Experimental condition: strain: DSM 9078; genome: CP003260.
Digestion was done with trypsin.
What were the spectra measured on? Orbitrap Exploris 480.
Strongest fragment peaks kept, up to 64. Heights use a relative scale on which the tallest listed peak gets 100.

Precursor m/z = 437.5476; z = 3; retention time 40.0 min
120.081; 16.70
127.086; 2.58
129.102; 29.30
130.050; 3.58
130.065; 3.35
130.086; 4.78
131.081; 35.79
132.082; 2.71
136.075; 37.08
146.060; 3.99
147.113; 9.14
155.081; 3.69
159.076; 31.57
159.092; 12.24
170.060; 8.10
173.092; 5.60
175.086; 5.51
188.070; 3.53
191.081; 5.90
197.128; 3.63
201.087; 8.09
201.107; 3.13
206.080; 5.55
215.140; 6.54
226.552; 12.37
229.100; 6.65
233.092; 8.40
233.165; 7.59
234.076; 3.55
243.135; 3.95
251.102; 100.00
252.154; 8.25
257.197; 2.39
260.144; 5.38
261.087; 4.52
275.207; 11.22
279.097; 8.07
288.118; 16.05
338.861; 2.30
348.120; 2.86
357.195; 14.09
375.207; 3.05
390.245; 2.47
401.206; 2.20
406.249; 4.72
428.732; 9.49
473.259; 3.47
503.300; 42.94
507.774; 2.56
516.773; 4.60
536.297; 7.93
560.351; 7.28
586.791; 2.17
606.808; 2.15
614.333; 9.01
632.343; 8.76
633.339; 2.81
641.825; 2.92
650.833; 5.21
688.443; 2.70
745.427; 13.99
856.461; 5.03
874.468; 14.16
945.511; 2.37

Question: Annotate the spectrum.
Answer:
147.113: y1+ +K
275.207: y2+ +K
406.249: y3+ +M
503.300: y4+ +P
252.154: y4++
632.343: y5+ +E
745.427: y6+ +L
874.468: y7+ +E
945.511: y8+ +A
473.259: y8++
516.773: y9++ +S
279.097: b2+ +DY
129.102: y1-H2O+
130.086: y1-NH3+
257.197: y2-H2O+
614.333: y5-H2O+
856.461: y7-H2O+
428.732: y7-H2O++
261.087: b2-H2O+
348.120: b3-H2O+
251.102: a2+
131.081: internal-SA-CO
159.076: internal-SA
173.092: internal-AE-CO
201.087: internal-AE
201.107: internal-PM-CO
215.140: internal-EL-CO
229.100: internal-PM
243.135: internal-EL
260.144: internal-MK
288.118: internal-SAE
357.195: internal-PMK
136.075: immonium Y

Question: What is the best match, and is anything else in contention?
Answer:
- DYSAELEPMKK: very high